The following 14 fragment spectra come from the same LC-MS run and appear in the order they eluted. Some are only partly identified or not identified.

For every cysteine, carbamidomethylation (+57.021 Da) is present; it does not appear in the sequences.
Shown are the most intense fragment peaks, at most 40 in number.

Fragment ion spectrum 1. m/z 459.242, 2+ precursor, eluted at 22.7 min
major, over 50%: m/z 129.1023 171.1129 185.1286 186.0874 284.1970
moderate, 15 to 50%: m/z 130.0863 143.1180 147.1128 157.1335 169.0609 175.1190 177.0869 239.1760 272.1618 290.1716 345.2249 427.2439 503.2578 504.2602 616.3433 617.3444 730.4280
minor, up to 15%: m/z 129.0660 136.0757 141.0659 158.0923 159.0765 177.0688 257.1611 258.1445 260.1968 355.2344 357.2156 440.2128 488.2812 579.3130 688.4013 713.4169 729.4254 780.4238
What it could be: {"M(ox)GPELVQK": "very likely"}
Mods: oxidation on M1
Calculated mass: 916.4688 Da
Fragment assignments:
y1-H2O 129.1023
y1-NH3 130.0863
b2-CH4SO 141.0659
y1 147.1128
a2 177.0688
y2-H2O 257.1611
y2-NH3 258.1445
y6²⁺ 357.2156
parent-CH4SO²⁺ 427.2439
b6-CH4SO 579.3130
y6 713.4169

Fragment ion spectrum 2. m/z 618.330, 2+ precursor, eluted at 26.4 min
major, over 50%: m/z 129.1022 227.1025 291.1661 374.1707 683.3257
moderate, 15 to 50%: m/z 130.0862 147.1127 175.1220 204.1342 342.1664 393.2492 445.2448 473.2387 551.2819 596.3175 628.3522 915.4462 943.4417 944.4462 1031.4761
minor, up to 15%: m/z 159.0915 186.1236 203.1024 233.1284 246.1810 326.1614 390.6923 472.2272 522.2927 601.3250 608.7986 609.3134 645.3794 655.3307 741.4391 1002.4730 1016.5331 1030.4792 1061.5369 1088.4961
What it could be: {"TTGSMIGGSLRR": "very likely"}
Mods: none
Calculated mass: 1234.6452 Da
Fragment assignments:
y1 175.1220
b2 203.1024
parent-H2O²⁺ 609.3134
y6-NH3 628.3522
y6 645.3794
y7-NH3 741.4391
y10-NH3 1016.5331
b11 1061.5369

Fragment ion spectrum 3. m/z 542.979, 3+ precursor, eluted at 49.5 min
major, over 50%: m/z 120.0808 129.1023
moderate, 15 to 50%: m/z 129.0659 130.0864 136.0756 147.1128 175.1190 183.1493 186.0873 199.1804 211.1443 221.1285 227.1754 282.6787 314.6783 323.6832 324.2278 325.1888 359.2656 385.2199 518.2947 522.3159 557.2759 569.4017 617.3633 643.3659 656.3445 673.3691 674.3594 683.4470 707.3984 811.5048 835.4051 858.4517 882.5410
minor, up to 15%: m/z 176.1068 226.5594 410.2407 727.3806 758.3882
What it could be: {"EGLKM(ox)VAAGANPILVK": "very likely"}
Mods: oxidation on M5
Calculated mass: 1625.9175 Da
Fragment assignments:
y1-H2O 129.1023
y1-NH3 130.0864
y1 147.1128
internal PIL 324.2278
internal NPI 325.1888
y3 359.2656
b4-H2O 410.2407
b5-H2O 557.2759
y5 569.4017
b6-H2O 656.3445
b6 674.3594
y6 683.4470
b7-H2O 727.3806
y8 811.5048
y9 882.5410

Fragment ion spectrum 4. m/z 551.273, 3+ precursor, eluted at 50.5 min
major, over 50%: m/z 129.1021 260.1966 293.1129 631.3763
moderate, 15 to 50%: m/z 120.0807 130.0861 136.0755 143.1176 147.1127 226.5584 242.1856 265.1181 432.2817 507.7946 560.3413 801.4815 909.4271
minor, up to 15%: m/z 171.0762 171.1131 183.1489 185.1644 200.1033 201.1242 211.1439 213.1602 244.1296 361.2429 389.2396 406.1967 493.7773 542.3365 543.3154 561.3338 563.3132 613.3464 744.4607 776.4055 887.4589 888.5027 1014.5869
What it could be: {"ESEYEPDKLAETIK": "very likely"}
Mods: none
Calculated mass: 1650.7988 Da
Fragment assignments:
y1-H2O 129.1021
y1-NH3 130.0861
immonium Y 136.0755
y1 147.1127
y2 260.1966
y3 361.2429
y9²⁺ 507.7946
y5-H2O 543.3154
y10-H2O²⁺ 563.3132
y9 1014.5869
Probably mixed in: IKFDSSSSGLAQATLK (3+), giving b2 242.1856, y4 432.2817, y5 560.3413, y6 631.3763, y7 744.4607, y8 801.4815, b9 909.4271

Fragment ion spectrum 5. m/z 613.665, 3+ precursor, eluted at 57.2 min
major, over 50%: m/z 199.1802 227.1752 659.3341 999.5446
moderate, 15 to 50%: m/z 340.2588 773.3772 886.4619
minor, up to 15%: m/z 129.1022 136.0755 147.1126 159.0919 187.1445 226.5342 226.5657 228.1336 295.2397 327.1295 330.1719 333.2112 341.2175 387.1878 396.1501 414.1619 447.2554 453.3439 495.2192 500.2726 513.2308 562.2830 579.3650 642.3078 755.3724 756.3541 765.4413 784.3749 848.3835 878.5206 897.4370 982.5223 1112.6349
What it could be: {"LTKDGGM(ox)EIIWYLRK": "very likely"}
Mods: oxidation on M7
Calculated mass: 1837.9760 Da
Fragment assignments:
y1-H2O 129.1022
immonium Y 136.0755
y1 147.1126
immonium W 159.0919
a2 187.1445
y4 579.3650
y5 765.4413
b8 848.3835
y6 878.5206
Probably mixed in: IIILNPDNSVK (2+), giving b2 227.1752, y3 333.2112, b3 340.2588, y4 447.2554, b4 453.3439, y5 562.2830, y6 659.3341, y7 773.3772, y8 886.4619, y9 999.5446, y10 1112.6349

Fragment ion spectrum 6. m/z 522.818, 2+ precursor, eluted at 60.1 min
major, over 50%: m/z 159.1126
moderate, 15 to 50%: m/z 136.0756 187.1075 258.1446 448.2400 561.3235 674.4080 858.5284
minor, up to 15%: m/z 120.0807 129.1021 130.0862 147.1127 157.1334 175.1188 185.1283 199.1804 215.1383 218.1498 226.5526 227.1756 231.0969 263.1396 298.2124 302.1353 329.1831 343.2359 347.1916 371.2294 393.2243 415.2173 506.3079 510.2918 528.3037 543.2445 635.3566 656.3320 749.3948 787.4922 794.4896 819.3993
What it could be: {"SVALLITEAK": "near certain"}
Mods: none
Calculated mass: 1043.6227 Da
Fragment assignments:
y1-H2O 129.1021
y1-NH3 130.0862
y1 147.1127
internal AL-CO 157.1334
a2 159.1126
internal AL 185.1283
b2 187.1075
internal LL-CO 199.1804
internal IT 215.1383
y2 218.1498
internal LL 227.1756
internal TE 231.0969
b3 258.1446
internal ALL 298.2124
internal TEA 302.1353
y3-H2O 329.1831
a4 343.2359
y3 347.1916
b4 371.2294
internal ITEA 415.2173
y4 448.2400
y5 561.3235
y6 674.4080
y7 787.4922
y8 858.5284
Probably mixed in: QREELYNEIFAR (3+), giving y1 175.1188, y3 393.2243, y4 506.3079, b5 656.3320, y6 749.3948, b6 819.3993

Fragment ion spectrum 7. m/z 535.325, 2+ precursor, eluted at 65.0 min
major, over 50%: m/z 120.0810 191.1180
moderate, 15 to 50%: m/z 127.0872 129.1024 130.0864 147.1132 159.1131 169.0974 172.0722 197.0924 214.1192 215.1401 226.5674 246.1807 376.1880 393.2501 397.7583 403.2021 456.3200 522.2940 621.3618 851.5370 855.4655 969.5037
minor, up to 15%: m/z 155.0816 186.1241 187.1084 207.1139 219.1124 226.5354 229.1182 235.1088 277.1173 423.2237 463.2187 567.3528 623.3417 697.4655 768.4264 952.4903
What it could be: {"AFGPIQPLVK": "near certain"}
Mods: none
Calculated mass: 1068.6332 Da
Fragment assignments:
immonium F 120.0810
y1-H2O 129.1024
y1-NH3 130.0864
y1 147.1132
a2 191.1180
b2 219.1124
y2 246.1807
y7²⁺ 397.7583
y4 456.3200
y5-NH3 567.3528
y6 697.4655
y8 851.5370
Probably mixed in: VNSFVEFVK (2+), giving b2 214.1192, y3 393.2501, y4 522.2940, y5 621.3618, y6 768.4264, y7 855.4655, y8 969.5037

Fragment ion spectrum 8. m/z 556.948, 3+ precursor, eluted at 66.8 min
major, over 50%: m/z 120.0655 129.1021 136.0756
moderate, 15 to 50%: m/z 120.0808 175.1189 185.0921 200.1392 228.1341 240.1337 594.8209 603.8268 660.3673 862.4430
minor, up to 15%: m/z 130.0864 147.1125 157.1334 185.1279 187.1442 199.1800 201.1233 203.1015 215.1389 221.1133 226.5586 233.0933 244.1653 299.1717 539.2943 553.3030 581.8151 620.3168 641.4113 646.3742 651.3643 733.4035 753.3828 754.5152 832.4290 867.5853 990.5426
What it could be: {"YDDTALKELSMQVR": "very likely"}
Mods: none
Calculated mass: 1667.8189 Da
Fragment assignments:
immonium Y 136.0756
y1 175.1189
y5 620.3168
y6 733.4035
y13²⁺ 753.3828
y7 862.4430
y8 990.5426

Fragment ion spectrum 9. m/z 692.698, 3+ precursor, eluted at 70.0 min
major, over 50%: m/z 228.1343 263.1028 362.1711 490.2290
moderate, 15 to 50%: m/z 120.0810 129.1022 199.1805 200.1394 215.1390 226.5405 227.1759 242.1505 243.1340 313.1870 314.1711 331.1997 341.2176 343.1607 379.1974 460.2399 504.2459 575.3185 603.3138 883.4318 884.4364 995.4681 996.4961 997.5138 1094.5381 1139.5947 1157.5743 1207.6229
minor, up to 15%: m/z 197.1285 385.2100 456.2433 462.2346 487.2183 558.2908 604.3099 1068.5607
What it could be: {"LLEEIDGVIVYDKEPESK": "very likely"}
Mods: none
Calculated mass: 2075.0674 Da
Fragment assignments:
y1-H2O 129.1022
a2 199.1805
b2 227.1759
y4 460.2399
y10²⁺ 604.3099
y8 995.4681
y9 1094.5381
y10 1207.6229

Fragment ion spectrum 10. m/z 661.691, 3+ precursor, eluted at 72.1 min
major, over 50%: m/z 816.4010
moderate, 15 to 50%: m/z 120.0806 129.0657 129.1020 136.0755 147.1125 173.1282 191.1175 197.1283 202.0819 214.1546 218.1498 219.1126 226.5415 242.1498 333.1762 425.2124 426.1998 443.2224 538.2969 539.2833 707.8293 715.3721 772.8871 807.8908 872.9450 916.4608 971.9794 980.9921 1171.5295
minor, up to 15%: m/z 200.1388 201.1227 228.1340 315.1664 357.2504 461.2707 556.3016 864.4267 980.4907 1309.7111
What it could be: {"AFEVQVGEYQIYAKPLK": "very likely"}
Mods: none
Calculated mass: 1982.0513 Da
Fragment assignments:
immonium F 120.0806
y1-H2O 129.1020
immonium Y 136.0755
y1 147.1125
a2 191.1175
b2 219.1126
y3 357.2504
y11 1309.7111

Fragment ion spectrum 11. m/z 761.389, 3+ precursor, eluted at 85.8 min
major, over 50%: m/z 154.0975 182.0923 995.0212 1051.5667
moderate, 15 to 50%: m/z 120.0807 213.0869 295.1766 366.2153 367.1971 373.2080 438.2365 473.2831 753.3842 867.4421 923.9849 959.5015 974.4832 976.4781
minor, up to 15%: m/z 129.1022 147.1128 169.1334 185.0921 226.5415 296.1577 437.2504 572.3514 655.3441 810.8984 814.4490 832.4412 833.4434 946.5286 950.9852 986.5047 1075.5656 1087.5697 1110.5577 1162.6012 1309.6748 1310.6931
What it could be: {"AGIDIHVFEQPVAMNDVEGLK": "toss-up"}
Fragment assignments:
immonium F 120.0807
y1-H2O 129.1022
y1 147.1128
b18-H2O²⁺ 974.4832
y9 976.4781
y10 1075.5656
b10 1110.5577

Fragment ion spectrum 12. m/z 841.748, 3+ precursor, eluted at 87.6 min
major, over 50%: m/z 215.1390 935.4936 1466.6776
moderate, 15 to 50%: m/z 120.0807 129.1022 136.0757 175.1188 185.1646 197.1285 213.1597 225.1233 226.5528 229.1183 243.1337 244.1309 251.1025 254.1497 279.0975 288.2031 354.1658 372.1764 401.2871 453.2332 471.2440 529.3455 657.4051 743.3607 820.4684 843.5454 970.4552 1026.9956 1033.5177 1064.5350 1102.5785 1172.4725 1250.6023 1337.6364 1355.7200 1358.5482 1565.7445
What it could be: {"ELEVLMDKVESGEEDYQQILR": "near certain"}
Mods: none
Calculated mass: 2522.2210 Da
Fragment assignments:
immonium Y 136.0757
y1 175.1188
internal VL-CO 185.1646
internal VL 213.1597
a2 215.1390
b2-H2O 225.1233
internal EV 229.1183
b2 243.1337
internal DK 244.1309
internal DY-CO 251.1025
internal DY 279.0975
y2 288.2031
b3-H2O 354.1658
b3 372.1764
y3 401.2871
b4-H2O 453.2332
b4 471.2440
y4 529.3455
y5 657.4051
y6 820.4684
y7 935.4936
y16²⁺ 970.4552
y17²⁺ 1026.9956
y8 1064.5350
y10 1250.6023
y11 1337.6364
y12 1466.6776
y13 1565.7445

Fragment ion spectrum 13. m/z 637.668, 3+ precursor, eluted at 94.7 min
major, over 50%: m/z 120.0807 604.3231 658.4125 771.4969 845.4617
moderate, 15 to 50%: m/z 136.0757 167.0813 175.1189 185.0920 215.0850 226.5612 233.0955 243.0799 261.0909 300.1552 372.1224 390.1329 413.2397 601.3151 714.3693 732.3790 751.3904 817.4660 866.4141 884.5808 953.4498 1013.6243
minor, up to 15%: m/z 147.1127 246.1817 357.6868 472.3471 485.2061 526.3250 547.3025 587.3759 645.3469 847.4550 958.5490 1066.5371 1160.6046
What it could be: {"NRLNFSLLSDFGGMIAR": "near certain"}
Mods: none
Calculated mass: 1909.9833 Da
Fragment assignments:
immonium F 120.0807
y1 175.1189
b6-H2O²⁺ 357.6868
y5 547.3025
y6 604.3231
b5 645.3469
b6-H2O 714.3693
b6 732.3790
y7 751.3904
a7 817.4660
b7 845.4617
y8 866.4141
y9 953.4498
b8 958.5490
y10 1066.5371
b10 1160.6046
Probably mixed in: EMEIIADLIVK (2+), giving y1 147.1127, y2 246.1817, b2 261.0909, b3 390.1329, y4 472.3471, y5 587.3759, y6 658.4125, y7 771.4969, y8 884.5808, y9 1013.6243

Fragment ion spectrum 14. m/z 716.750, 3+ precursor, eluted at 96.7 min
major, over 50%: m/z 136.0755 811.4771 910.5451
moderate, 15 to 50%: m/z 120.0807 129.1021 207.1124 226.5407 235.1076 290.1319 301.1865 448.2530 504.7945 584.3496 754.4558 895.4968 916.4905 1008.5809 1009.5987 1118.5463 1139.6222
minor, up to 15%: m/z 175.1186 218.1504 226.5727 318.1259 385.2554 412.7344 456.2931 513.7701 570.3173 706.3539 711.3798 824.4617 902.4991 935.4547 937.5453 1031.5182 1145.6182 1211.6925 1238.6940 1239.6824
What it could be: {"LPSREQLLAMVVGGIQAPIR": "near certain"}
Mods: none
Calculated mass: 2147.2249 Da
Fragment assignments:
y1 175.1186
y3 385.2554
b7²⁺ 412.7344
y4 456.2931
b9²⁺ 504.7945
b10²⁺ 570.3173
y5 584.3496
b6 711.3798
y7 754.4558
y8 811.4771
b7 824.4617
y9 910.5451
b8 937.5453
b9 1008.5809
b10 1139.6222
y12 1211.6925
b11 1238.6940

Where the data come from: Sample: Fervidobacterium pennivorans DSM 9078. Conditions of this sample: strain: DSM 9078; genome: CP003260. Protein digestion was performed with trypsin. The data come from Orbitrap Exploris 480.